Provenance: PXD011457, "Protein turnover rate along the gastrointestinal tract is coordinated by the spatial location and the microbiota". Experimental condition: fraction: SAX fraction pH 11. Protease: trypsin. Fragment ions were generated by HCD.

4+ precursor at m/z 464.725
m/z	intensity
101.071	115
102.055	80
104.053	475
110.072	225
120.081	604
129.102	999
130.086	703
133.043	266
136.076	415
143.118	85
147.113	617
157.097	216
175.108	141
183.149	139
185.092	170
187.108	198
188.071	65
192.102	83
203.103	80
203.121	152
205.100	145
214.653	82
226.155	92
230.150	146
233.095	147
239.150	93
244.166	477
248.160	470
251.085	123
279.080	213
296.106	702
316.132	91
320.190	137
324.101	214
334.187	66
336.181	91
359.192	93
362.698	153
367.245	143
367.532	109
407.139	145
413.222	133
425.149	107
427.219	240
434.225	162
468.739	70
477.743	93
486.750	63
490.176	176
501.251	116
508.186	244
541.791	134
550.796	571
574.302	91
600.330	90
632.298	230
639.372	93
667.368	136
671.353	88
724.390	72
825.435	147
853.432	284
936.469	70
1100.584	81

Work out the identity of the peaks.
y1-H2O = 129.102; y1-NH3 = 130.086; a2 = 296.106; y1 = 147.113; y9++ = 550.796; M immonium = 104.053; y2 = 248.160; Y immonium = 136.076; a1 = 133.043; b4-H2O = 508.186; H immonium = 110.072; b2 = 324.101; internal TT-H2O = 185.092; y4 = 434.225; internal TM = 233.095; y2-H2O = 230.150; b3-H2O = 407.139; internal TM-CO = 205.100; internal PLR = 367.245; internal TT-CO = 175.108; internal PLRYH = 667.368; y9-H2O++ = 541.791; y9+++ = 367.532; b3 = 425.149; y3-H2O = 359.192; y10++ = 600.330; y9 = 1100.584; E immonium = 102.055; internal TT = 203.103; internal PLRYHG = 724.390

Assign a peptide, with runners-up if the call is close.
C(cam)YTTMVPLRYHGETK
Confidence: 99%

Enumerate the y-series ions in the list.
y1, y2, y4, y9 and y10.

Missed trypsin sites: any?
1 in total, after R9.

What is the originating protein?
Immunoglobulin J chain (Jchain, P01592), residues 131 to 145.

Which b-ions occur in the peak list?
b2 and b3.